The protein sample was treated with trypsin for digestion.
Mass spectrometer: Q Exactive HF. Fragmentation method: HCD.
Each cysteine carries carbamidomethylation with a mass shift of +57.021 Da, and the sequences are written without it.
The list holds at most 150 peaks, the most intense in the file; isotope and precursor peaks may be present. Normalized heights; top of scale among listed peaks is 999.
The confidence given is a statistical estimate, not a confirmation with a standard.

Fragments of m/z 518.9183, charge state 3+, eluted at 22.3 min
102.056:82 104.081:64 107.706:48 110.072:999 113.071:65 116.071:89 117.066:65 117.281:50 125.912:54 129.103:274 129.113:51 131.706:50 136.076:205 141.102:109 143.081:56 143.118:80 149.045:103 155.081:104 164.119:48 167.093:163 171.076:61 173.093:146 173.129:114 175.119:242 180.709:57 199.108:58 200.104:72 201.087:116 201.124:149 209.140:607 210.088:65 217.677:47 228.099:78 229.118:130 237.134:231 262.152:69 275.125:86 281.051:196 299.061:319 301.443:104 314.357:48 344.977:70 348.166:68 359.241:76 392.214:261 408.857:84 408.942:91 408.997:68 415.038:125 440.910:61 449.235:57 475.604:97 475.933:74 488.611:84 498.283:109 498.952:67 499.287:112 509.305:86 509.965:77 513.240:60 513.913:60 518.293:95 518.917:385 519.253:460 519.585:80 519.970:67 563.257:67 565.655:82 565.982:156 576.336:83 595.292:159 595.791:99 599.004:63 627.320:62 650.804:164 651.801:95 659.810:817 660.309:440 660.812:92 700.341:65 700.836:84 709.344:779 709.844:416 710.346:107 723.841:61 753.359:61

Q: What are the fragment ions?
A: y1 +R = 175.119, y2 +S = 262.152, y4 +HV = 498.283, y5 +E = 627.320, y6++ +R = 392.214, y10++ = 595.292, y11++ +E = 659.810, y12++ +V = 709.344, b2 +HV = 237.134, y11-H2O++ = 650.804, y12-H2O++ = 700.341, y12-NH3++ = 700.836, b3-H2O = 348.166, a2 = 209.140, precursor-NH3+++ = 513.240, precursor+++ = 518.917, internal-VE-CO = 201.124, internal-VE = 229.118, imm. E = 102.056, imm. H = 110.072, imm. R = 129.113, precursor+++ isotope = 519.253, precursor+++ 2nd isotope = 519.585, y10++ isotope = 595.791, y11++ isotope = 660.309, y11++ 2nd isotope = 660.812, y12++ isotope = 709.844, y12++ 2nd isotope = 710.346

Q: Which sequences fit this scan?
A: HVESFGDREHVSR (confidence 99%)